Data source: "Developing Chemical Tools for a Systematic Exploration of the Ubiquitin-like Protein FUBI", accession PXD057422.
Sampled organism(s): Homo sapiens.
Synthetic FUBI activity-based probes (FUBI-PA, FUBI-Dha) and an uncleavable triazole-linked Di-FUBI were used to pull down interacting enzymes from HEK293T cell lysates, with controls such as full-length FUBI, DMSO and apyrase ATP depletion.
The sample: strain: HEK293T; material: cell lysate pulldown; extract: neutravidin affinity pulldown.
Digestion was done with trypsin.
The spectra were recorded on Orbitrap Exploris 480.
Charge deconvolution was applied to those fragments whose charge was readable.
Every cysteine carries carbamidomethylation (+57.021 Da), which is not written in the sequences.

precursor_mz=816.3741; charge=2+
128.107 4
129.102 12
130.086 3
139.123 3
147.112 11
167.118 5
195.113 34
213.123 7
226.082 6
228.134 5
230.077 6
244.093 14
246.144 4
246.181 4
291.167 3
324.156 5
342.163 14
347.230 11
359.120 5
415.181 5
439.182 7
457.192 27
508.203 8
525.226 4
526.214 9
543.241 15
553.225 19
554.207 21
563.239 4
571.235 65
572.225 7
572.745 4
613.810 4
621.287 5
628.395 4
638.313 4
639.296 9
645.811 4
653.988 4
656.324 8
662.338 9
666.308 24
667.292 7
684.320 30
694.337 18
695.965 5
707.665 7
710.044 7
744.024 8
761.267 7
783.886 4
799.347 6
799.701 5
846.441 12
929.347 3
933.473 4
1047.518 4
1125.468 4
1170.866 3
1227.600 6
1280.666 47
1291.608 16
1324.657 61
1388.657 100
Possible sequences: {"ENPPM[Oxidation]NSPCQ[Deamidated]ITVK": "probable"}
Elemental formula: C67H110N18O25S2
Explained intensity: 34%
Bond coverage: 8 of 13
Taxon: Homo sapiens
Order not shown by the fragments: E1-N2, P4-M5, P8-I11
Labelled peaks: y1 at 147.112 | y2 at 246.181 | y3 at 347.230 | y7 at 846.441 | y8 at 933.473 | y9 at 1047.518 | y11 at 1291.608 | y12 at 1388.657 | b2 at 244.093 | y1-H2O at 129.102 | y1-NH3 at 130.086 | y11-CH4SO at 1227.600 | y12-CH4SO at 1324.657 | b2-H2O at 226.082